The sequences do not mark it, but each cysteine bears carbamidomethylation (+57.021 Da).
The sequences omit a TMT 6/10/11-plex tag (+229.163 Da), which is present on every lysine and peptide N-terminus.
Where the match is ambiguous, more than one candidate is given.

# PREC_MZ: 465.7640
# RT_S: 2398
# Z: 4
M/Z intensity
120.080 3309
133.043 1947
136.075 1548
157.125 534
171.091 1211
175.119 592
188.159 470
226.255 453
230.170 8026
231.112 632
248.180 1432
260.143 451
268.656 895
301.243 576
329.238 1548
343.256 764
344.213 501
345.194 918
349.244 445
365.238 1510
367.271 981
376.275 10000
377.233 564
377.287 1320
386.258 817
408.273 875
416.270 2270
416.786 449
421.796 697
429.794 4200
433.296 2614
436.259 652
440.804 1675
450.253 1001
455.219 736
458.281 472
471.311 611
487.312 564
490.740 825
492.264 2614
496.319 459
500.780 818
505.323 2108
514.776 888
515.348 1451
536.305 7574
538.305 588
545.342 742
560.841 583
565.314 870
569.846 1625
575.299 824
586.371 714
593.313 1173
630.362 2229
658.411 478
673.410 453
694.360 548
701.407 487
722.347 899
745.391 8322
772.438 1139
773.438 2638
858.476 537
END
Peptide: FDTEEEFKK
Posterior probability: 0.99
PTMs: only the fixed ones; Molecular formula: C77[13C]12H137N14[15N]3O25; Monoisotopic mass: 1859.0285 Da; Precursor mass error: -0.9 ppm; Share of listed intensity explained: 36%; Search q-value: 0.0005; Source protein: Arginine--tRNA ligase, cytoplasmic (RARS1, P54136); Position in protein: 280-288; Species: Homo sapiens; Measured neutral mass: 1859.027 Da
Assignments:
- 376.28: y1
- 367.27: y2²⁺
- 440.80: y3²⁺
- 505.32: y4²⁺
- 569.85: y5²⁺
- 492.26: b2
- 593.31: b3
- 722.35: b4
- 496.32: y4-H2O²⁺
- 560.84: y5-H2O²⁺
- 575.30: b3-H2O
- 349.24: a1
- 565.31: a3
- 694.36: a4
- 120.08: imm(F)
- 230.17: cleaved tag

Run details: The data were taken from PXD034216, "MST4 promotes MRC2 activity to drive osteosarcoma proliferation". Source organism: Homo sapiens. Recorded for this sample: strain: SaOS-2; material: osteosarcoma cells; tmt mix: MST4 overexpression and empty vector control, three replicates each. Peptides were produced with trypsin as the protease. Instrument: Orbitrap Fusion, HCD.